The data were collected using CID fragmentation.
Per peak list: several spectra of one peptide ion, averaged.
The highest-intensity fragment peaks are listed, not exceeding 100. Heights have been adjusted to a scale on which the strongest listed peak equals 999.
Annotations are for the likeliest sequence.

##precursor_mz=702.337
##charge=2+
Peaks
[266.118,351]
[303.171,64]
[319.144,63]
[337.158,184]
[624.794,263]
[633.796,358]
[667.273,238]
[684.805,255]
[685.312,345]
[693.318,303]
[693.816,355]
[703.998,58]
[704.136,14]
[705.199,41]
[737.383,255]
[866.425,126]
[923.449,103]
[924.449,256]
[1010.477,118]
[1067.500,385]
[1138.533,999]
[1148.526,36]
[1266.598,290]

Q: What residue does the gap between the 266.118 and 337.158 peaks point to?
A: Gap 71.040: alanine (A), residue mass 71.037.

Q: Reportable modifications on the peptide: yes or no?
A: None.

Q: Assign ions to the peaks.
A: 266.118 [b2], 303.171 [y3], 319.144 [b3-H2O], 337.158 [b3], 624.794 [y13-H2O^2], 633.796 [y13^2], 667.273 [b7], 693.318 [prec-H2O^2], 693.816 [prec-NH3^2], 737.383 [y7], 866.425 [y8], 923.449 [y9], 1010.477 [y10], 1067.500 [y11], 1138.533 [y12], 1266.598 [y13]

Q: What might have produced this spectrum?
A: HQAGSGEGYTIAGR
Probability correct: 0.99

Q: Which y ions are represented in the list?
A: y3, y7, y8, y9, y10, y11, y12 and y13.